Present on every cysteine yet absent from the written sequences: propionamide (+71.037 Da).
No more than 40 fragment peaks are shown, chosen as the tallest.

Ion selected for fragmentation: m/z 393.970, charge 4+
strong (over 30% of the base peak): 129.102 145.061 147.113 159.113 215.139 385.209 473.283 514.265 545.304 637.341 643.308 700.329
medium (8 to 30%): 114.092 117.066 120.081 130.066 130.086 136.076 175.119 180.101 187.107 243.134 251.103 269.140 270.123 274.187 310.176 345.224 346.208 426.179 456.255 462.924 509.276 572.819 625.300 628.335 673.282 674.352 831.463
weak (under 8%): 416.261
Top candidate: SVIENAKKEEVAGAK
Estimated probability: 90%
Formula: C67H117N19O24; Share of listed intensity explained: 33%; Bonds covered: 6 of 14; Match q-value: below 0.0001; From protein: MICOS complex subunit MIC60 (IMMT, F1MXX0); Location: 296-310; Precursor neutral mass: 1571.851 Da
Annotation: 159.113 a2, 129.102 y1-H2O, 147.113 y1, 637.341 y12++, 572.819 y11++, 628.335 y12-H2O++, 130.086 y1-NH3, 346.208 y4, 462.924 y13+++, 187.107 b2, 831.463 y8

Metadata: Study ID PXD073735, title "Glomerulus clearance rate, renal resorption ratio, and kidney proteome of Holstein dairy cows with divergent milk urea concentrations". The origin of the sample is Bos taurus. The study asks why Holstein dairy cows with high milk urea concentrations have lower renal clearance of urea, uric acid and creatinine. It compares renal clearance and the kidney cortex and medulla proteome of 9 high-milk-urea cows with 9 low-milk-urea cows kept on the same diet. Proteolytic enzyme: trypsin. Acquisition was done on Q Exactive HF.